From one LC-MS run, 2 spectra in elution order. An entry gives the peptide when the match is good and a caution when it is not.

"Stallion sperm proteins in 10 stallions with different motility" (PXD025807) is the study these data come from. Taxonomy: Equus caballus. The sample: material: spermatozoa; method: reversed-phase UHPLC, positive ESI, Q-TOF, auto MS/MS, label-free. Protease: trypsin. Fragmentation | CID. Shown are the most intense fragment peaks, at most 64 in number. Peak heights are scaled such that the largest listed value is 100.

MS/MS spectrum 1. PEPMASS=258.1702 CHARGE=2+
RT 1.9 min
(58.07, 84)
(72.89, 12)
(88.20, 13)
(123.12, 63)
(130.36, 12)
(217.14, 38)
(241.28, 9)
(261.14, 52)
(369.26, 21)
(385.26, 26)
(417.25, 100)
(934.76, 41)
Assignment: no confident match

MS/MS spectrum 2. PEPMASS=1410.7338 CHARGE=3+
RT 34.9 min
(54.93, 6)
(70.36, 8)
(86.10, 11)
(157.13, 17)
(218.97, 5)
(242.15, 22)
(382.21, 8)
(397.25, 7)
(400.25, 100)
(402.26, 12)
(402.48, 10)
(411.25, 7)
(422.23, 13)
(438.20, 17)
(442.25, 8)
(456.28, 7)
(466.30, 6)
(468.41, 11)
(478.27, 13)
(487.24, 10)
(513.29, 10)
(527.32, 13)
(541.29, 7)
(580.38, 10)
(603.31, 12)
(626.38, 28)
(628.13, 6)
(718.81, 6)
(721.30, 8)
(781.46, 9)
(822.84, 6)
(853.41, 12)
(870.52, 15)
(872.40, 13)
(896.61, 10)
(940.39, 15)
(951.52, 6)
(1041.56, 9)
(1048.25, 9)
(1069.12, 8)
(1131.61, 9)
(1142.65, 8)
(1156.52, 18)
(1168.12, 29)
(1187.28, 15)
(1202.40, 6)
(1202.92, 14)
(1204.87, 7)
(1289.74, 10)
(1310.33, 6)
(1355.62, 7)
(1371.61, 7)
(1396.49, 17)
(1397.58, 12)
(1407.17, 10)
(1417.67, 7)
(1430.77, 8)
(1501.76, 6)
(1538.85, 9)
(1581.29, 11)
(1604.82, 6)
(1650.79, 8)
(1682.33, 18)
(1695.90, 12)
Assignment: none found